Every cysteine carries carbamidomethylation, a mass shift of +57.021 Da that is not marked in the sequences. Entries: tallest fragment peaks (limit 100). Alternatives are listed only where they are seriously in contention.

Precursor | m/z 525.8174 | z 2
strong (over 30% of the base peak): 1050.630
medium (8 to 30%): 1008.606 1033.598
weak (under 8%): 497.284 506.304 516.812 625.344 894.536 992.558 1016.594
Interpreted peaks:
516.812 → precursor-H2O^2
625.344 → y6
894.536 → y8
1050.630 → precursor
Sequence: RLRPAPQGR, probability 90%
Elemental formula: C44H79N19O11
Intensity explained: 77%
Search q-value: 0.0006
From protein: Large ribosomal subunit protein uL22 (rplV, A5FMZ5)
Location: 104-112
Species: Flavobacterium johnsoniae
Neutral mass: 1049.620 Da
Residues the ladder does not order: L2-R3, P4-R9

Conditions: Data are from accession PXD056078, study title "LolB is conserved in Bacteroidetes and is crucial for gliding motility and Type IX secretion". Organism of origin: Flavobacterium johnsoniae. enzyme=trypsin. The mass spectrometer was timsTOF Pro.